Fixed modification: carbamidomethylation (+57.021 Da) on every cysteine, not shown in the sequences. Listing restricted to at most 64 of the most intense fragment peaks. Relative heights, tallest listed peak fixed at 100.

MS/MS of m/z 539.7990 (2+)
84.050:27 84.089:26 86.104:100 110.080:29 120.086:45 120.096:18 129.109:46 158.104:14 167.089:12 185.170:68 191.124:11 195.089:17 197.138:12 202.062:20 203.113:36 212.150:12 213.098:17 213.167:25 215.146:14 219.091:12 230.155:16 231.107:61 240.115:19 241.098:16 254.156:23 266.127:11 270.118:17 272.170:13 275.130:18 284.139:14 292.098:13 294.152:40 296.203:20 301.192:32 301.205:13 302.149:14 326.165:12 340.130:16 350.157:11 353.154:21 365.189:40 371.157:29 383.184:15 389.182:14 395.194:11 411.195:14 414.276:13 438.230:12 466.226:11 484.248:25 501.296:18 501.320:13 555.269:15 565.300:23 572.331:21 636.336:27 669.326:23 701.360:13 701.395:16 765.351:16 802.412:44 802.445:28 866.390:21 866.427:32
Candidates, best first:
#1 VLTEASIAM[Oxidation]K: 90%
Mods: oxidation on M9 | Monoisotopic mass: 1077.5740 Da | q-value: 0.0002 | Source protein: Bifunctional DNA-directed RNA polymerase subunit beta-beta' (rpoBC, O25806) | Residues: 2841-2850 | Organism: Helicobacter pylori
Matched peaks:
ion	m/z
y2	294.152
y3	365.189
y5	565.300
y6	636.336
y8	866.427

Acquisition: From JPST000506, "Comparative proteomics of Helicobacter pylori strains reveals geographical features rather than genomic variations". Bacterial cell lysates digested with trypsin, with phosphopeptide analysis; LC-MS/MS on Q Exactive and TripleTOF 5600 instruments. Recorded for this sample: organism: Helicobacter pylori. Protease: trypsin.